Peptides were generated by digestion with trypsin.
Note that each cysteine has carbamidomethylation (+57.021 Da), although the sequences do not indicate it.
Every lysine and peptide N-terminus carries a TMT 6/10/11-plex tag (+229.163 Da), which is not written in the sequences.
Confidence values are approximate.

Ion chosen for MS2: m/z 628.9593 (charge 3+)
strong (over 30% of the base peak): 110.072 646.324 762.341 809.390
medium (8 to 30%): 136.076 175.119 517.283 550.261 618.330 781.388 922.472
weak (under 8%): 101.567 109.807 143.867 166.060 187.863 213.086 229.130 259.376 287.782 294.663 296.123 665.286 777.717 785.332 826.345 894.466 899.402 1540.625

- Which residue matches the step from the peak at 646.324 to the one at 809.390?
  The two peaks differ by 163.066; this matches tyrosine (Y), residue mass 163.063.

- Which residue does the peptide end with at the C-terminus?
  R, that is, arginine.

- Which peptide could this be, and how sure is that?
  GTEEYLHPDM(+15.99)YER
ID confidence: firm

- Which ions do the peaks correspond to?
  110.072 (imm(H)); 136.076 (imm(Y)); 175.119 (y1); 213.086 (int. PD); 517.283 (b3); 550.261 (y4-CH4SO); 618.330 (a4); 646.324 (b4); 665.286 (y5-CH4SO); 762.341 (y6-CH4SO); 809.390 (b5); 826.345 (y6); 899.402 (y7-CH4SO); 922.472 (b6)